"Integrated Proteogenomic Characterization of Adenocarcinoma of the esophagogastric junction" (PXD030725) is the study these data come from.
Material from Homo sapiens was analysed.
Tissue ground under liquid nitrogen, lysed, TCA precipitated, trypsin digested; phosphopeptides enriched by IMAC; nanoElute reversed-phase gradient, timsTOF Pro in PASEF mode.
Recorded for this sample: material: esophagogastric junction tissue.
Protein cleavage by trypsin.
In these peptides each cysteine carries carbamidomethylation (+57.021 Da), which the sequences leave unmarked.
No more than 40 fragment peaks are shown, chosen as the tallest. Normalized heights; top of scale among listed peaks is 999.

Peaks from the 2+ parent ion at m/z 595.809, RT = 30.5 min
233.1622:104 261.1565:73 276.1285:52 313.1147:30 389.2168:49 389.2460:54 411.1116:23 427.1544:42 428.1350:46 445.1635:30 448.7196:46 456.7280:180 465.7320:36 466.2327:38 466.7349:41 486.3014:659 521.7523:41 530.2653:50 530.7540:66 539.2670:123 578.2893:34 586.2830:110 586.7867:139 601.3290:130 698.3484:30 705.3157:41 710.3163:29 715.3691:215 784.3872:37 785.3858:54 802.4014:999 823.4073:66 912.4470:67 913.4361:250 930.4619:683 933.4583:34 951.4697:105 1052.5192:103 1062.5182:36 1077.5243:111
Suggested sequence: LFQSNDPTLR
Assignment confidence: 99%
Not ruled out: none
Modifications: none
Monoisotopic mass: 1189.6091 Da
Intensity explained: 80%
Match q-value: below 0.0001
Protein: Coatomer subunit gamma-1 (COPG1, Q9Y678)
Location: 76-85
Taxon: Homo sapiens
Observed mass: 1189.603 Da
Residues the ladder does not order: T8-R10
Identified fragments:
a2	233.1622
b2	261.1565
b3	389.2168
y3	389.2460
internal-QSND	445.1635
y8-H2O++	456.7280
y8++	465.7320
y8++ 13C	466.2327
y8++ 13C2	466.7349
y4	486.3014
y9-H2O++	530.2653
y9-NH3++	530.7540
y9++	539.2670
y5	601.3290
y6-NH3	698.3484
b6	705.3157
y6	715.3691
y7-H2O	784.3872
y7	802.4014
y8-H2O	912.4470
y8-NH3	913.4361
y8	930.4619
y9	1077.5243